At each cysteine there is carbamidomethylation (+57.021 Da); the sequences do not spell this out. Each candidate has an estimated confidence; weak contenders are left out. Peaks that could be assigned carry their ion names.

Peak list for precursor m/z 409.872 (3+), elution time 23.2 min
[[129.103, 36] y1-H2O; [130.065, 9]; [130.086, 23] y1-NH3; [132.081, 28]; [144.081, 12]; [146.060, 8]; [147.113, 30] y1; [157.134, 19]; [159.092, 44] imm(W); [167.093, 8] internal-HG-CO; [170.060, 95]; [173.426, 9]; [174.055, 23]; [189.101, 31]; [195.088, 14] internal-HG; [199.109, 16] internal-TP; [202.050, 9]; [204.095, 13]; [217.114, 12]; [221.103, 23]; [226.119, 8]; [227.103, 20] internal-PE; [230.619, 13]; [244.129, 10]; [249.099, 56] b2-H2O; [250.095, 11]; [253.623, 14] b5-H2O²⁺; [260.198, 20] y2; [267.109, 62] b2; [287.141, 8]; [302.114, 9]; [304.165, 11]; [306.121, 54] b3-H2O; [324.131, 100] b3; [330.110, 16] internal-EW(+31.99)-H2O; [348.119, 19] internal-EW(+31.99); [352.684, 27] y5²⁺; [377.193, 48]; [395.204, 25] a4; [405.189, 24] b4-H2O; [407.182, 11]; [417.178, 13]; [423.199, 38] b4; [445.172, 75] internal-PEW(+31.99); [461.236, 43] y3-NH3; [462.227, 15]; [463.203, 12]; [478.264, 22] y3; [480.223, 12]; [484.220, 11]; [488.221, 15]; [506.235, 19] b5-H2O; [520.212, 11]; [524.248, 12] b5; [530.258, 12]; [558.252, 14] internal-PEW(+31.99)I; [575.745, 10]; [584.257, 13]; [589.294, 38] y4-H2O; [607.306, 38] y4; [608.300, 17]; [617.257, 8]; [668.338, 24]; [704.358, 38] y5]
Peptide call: EHGVTPEW(+31.99)IK, probability 90%
Mods: dioxidation on W8; Calculated mass: 1226.5932 Da; Matched intensity: 62%; Species: Fusobacterium nucleatum; Order not shown by the fragments: E1-H2

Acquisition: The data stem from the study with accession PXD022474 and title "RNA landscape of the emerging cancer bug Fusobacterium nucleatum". The origin of the sample is Fusobacterium nucleatum subsp. nucleatum ATCC 23726. Recorded for this sample: strain: ATCC 23726. Proteolysis: trypsin. Fragmentation was carried out by HCD, with Orbitrap Fusion as the instrument.